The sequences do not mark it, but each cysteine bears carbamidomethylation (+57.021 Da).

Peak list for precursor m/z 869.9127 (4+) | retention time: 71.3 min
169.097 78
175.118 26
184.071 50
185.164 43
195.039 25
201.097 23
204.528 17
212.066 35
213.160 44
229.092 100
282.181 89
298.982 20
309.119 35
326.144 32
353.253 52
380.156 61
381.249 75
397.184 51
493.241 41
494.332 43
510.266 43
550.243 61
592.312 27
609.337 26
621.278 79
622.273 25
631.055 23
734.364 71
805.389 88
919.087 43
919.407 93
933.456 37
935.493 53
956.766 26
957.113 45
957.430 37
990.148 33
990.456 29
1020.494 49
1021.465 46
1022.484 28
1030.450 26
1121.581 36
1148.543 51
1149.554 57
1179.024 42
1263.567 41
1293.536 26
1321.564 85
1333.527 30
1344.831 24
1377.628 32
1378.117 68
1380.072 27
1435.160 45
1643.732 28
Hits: {"NNPAIVIIGNN[+0.9840]GQIHYDHQNDGASQALASCQR": "tentative", "NNPAIVIIGNNGQIHYDHQN[+0.9840]DGASQALASCQR": "doubtful", "NNPAIVIIGNNGQ[+0.9840]IHYDHQNDGASQALASCQR": "doubtful", "NNPAIVIIGN[+0.9840]NGQIHYDHQNDGASQALASCQR": "doubtful"}
The site of the modification is ambiguous.
Source protein: Protein ERGIC-53 (LMAN1, P49257)
Species: Homo sapiens
Observed mass: 3475.622 Da
Peak labels, assuming the first:
internal PA	169.097
y1	175.118
internal IV-28	185.164
a2	201.097
b2-17	212.066
internal IV	213.160
b2	229.092
internal PAI	282.181
b3-17	309.119
b3	326.144
b4-17	380.156
internal PAIV	381.249
b4	397.184
b5-17	493.241
internal PAIVI	494.332
b5	510.266
y4	550.243
b6-17	592.312
b6	609.337
y5	621.278
y6	734.364
y7	805.389
y25^3+	919.087
y8	933.456
y26^3+	956.766
y9	1020.494
b11	1121.581
y11	1148.543
y11 isotope	1149.554
y12	1263.567
y24^2+	1321.564
y13	1377.628
y25^2+	1378.117

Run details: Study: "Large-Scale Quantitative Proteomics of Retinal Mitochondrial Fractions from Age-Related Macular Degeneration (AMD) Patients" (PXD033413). Sample organism: Homo sapiens. Experimental condition: material: retinal pigment epithelium, organelle-enriched fraction; clinical group: early AMD (Minnesota Grading System stage 2). Protein cleavage by trypsin. The experiment used Orbitrap Fusion Lumos as its mass spectrometer.